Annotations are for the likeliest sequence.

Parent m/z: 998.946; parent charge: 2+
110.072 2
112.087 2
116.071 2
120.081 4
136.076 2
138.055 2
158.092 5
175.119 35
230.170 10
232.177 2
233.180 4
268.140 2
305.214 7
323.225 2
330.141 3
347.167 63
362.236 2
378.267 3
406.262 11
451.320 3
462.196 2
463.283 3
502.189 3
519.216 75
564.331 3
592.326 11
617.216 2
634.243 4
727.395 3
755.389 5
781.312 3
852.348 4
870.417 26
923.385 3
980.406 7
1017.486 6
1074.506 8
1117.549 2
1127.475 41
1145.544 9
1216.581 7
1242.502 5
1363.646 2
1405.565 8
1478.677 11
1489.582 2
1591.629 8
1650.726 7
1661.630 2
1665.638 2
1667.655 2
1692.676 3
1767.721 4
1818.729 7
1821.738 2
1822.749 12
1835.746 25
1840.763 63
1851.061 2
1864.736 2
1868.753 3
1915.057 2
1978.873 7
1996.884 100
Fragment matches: 175.119 -> y1 +R | 347.167 -> y3 +GD | 462.196 -> y4 +D | 519.216 -> y5 +G | 634.243 -> y6 +D | 781.312 -> y7 +F | 852.348 -> y8 +A | 923.385 -> y9 +A | 980.406 -> y10 +G | 1127.475 -> y11 +F | 1242.502 -> y12 +D | 1405.565 -> y13 +Y | 1591.629 -> y15 +GE | 406.262 -> b1 +(tmtpro)-T | 463.283 -> b2 +G | 592.326 -> b3 +E | 755.389 -> b4 +Y | 870.417 -> b5 +D | 1017.486 -> b6 +F | 1074.506 -> b7 +G | 1145.544 -> b8 +A | 1216.581 -> b9 +A | 1363.646 -> b10 +F | 1478.677 -> b11 +D | 1650.726 -> b13 +GD | 158.092 -> y1-17 | 330.141 -> y3-17 | 502.189 -> y5-17 | 617.216 -> y6-17 | 378.267 -> a1 | 564.331 -> a3 | 727.395 -> a4 | 1117.549 -> a8 | 1996.884 -> p | 112.087 -> immonium R-17 | 120.081 -> immonium F | 136.076 -> immonium Y | 305.214 -> tag ion
Match: (tmtpro)-TGEYDFGAAFDGDGDR
Estimated probability: 0.99
Share of listed intensity explained: 74%
Cleavages seen: 14 of 15
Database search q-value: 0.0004
Species: Python bivittatus
Observed mass: 1995.877 Da

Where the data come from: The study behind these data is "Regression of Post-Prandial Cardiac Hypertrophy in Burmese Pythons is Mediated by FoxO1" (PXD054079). This one is from Python bivittatus. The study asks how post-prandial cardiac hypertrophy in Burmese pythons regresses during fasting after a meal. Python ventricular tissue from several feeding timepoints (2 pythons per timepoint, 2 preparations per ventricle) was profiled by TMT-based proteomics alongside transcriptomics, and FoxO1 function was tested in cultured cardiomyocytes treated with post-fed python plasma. Experimental condition: material: heart ventricle tissue; mixed: pooled feeding timepoints (TMT multiplex). The protein sample was treated with trypsin for digestion. MS used: Q Exactive HF-X. Charge deconvolution was applied to those fragments whose charge was readable.